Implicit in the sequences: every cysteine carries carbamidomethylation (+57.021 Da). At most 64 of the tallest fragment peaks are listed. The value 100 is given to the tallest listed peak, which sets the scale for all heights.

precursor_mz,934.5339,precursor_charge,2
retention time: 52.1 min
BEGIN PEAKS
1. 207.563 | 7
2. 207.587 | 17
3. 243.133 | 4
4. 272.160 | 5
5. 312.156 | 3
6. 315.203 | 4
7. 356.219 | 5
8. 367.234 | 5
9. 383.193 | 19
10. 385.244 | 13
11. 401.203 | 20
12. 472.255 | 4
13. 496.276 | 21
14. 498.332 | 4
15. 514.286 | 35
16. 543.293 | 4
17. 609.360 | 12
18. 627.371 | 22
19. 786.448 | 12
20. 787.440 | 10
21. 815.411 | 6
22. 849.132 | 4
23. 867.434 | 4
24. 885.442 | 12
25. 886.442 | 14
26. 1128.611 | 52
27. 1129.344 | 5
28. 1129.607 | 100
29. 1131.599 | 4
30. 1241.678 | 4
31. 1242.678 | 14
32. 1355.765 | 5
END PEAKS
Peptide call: EISAILIPSGTPGFAVAPK (90%)
PTMs: none; Formula: C87H142N20O25; Monoisotopic mass: 1867.0455 Da; Precursor error: +4.1 ppm; Taxon: Amycolatopsis mediterranei; Observed mass: 1867.053 Da; Residues the ladder does not order: E1-I2, S3-A4, P8-T11, P12-V16, A17-K19
Annotation: 243.133: b2 | 272.160: int. ISA | 312.156: b3-H2O | 315.203: y3 | 383.193: b4-H2O | 385.244: int. ISAI | 401.203: b4 | 472.255: int. PGFAV | 496.276: b5-H2O | 514.286: b5 | 543.293: int. PGFAVA | 609.360: b6-H2O | 627.371: b6 | 786.448: y8 | 1128.611: y12 | 1241.678: y13

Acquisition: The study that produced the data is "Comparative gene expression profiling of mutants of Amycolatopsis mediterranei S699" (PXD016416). Organism(s): Amycolatopsis mediterranei S699. Sample details: material: cells. The proteins underwent trypsin digestion. Data were collected on Q Exactive.